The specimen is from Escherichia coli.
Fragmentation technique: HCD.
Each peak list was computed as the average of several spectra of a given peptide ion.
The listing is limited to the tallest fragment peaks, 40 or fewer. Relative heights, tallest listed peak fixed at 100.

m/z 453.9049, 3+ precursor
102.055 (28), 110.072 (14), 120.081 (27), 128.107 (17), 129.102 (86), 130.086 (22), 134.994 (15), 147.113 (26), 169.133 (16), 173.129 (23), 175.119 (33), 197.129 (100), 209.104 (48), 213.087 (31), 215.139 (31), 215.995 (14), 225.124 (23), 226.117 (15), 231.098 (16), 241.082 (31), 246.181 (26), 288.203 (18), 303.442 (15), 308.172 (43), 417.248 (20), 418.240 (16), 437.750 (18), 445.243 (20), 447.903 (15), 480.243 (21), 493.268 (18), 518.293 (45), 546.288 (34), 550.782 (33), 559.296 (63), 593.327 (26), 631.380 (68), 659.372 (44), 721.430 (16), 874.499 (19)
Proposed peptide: ELSLEEIEEIR
Chance of being right: 99%
Molecular formula: C58H98N14O23 | Bonds covered: 6 of 10 | Taxon: Escherichia coli | Order taken from the database: E1-L2, S3-E6
Assignments:
* 102.06 = a1
* 175.12 = y1
* 215.14 = a2
* 225.12 = b2-H2O
* 288.20 = y2
* 417.25 = y3
* 447.90 = p-H2O 3+
* 546.29 = y4
* 550.78 = y9-NH3 2+
* 559.30 = y9 2+
* 659.37 = y5